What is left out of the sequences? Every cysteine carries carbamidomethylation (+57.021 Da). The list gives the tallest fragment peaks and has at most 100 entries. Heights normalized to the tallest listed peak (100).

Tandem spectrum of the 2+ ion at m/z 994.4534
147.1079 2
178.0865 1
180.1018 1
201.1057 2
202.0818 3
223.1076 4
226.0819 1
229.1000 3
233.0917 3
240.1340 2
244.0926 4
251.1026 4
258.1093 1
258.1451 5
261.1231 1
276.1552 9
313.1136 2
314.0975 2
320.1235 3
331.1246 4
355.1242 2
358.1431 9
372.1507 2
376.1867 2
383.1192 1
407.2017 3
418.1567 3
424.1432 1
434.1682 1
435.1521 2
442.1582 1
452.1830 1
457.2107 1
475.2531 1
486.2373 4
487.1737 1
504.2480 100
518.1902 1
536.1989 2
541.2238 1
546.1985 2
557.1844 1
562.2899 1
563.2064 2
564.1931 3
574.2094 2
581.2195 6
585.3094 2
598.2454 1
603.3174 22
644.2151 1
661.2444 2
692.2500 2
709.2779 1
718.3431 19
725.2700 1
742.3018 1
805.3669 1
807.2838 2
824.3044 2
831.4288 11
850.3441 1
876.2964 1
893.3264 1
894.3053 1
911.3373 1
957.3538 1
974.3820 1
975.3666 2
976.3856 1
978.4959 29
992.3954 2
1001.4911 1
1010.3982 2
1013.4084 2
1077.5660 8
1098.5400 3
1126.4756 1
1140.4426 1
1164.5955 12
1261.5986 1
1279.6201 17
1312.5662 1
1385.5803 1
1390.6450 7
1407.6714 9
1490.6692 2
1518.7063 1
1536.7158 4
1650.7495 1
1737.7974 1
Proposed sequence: YSSNEQDSVFIDVPMEK
Reliability: confident, 99%
Modified residues: none
Formula: C86H130N20O32S
Precursor mass error: +2.1 ppm
Share of listed intensity explained: 85%
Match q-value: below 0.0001
Protein: Ubiquitin carboxyl-terminal hydrolase (SMACR_09023, A0A8S8ZXH7)
Position in protein: 455-471
Order not fixed by the main ion series: Y1-S2, S3-N4, P14-M15, E16-K17
Matched peaks:
201.11: internal PM-CO
202.08: internal SN
223.11: a2
226.08: internal NE-H2O
229.10: internal PM
233.09: b2-H2O
244.09: internal NE
251.10: b2
258.11: internal EQ
258.15: y2-H2O
276.16: y2
313.11: internal SNE-H2O
320.12: b3-H2O
331.12: internal SNE
358.14: internal PME
372.15: internal NEQ
376.19: internal FID
418.16: internal SSNE
434.17: b4-H2O
435.15: b4-NH3
457.21: internal VPME
475.25: internal VFID
486.24: y4-H2O
504.25: y4
563.21: b5-H2O
564.19: b5-NH3
581.22: b5
585.31: y5-H2O
603.32: y5
692.25: b6-NH3
709.28: b6
718.34: y6
807.28: b7-NH3
824.30: b7
831.43: y7
893.33: b8-H2O
894.31: b8-NH3
911.34: b8
978.50: y8
992.40: b9-H2O
1010.40: b9
1077.57: y9
1140.44: b10-NH3
1164.60: y10
1279.62: y11
1385.58: b12
1390.65: y12-NH3
1407.67: y12
1518.71: y13-H2O
1536.72: y13
1737.80: y15

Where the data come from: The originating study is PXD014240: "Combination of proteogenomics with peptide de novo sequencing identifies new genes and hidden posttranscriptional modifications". Species of origin: Sordaria macrospora. Sample details: strain: R19027 (wild type); genotype: wild type; genome: PRJNA391581; material: mycelium; time: 7 days; medium: BMM liquid medium; method: trypsin digestion, pH 8. The protease here was trypsin.